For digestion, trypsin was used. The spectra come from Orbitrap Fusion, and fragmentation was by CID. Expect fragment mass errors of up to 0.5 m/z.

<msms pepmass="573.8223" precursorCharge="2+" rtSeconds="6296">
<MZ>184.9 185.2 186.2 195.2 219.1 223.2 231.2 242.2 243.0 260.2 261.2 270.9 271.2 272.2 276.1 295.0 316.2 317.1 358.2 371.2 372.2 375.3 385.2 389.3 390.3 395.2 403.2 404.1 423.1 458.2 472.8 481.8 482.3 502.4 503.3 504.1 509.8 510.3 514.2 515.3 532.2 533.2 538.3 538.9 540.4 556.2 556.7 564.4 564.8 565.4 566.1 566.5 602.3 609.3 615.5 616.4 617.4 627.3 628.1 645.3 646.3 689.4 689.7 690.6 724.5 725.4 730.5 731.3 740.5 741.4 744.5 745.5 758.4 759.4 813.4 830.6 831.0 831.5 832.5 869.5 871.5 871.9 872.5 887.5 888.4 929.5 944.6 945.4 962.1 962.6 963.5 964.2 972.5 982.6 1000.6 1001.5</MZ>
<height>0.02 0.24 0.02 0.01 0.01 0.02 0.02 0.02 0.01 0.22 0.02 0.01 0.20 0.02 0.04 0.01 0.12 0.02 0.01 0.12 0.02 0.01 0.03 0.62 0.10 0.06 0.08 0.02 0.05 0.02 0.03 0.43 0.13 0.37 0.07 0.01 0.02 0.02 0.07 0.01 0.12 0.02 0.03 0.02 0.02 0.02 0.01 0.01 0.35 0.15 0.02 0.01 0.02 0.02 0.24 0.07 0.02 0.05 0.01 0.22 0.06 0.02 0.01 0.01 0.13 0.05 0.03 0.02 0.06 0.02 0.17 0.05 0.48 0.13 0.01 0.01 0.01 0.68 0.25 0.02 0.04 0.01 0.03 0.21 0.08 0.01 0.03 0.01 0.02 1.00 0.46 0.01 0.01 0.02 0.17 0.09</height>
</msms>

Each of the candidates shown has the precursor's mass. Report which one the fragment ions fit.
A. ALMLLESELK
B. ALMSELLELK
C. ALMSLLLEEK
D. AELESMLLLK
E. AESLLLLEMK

Which one? B, ALMSELLELK.

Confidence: very strong, 99%
Peak annotations: 260.2 y2+, 389.3 y3+, 502.4 y4+, 615.5 y5+, 744.5 y6+, 831.5 y7+, 962.6 y8+, 481.8 y8++, 538.3 y9++, 185.2 b2+, 316.2 b3+, 403.2 b4+, 532.2 b5+, 645.3 b6+, 758.4 b7+, 887.5 b8+, 1000.6 b9+, 371.2 y3-H2O+, 944.6 y8-H2O+, 385.2 b4-H2O+, 514.2 b5-H2O+, 627.3 b6-H2O+, 740.5 b7-H2O+, 869.5 b8-H2O+, 982.6 b9-H2O+, 730.5 a7+, 564.8 parent-H2O++, 390.3 y3+ isotope, 404.1 b4+ isotope, 503.3 y4+ isotope, 515.3 b5-H2O+ isotope, 533.2 b5+ isotope, 616.4 y5+ isotope, 646.3 b6+ isotope, 741.4 b7-H2O+ isotope, 745.5 y6+ isotope, 759.4 b7+ isotope, 832.5 y7+ isotope, 888.4 b8+ isotope, 945.4 y8-H2O+ isotope, 963.5 y8+ isotope, 1001.5 b9+ isotope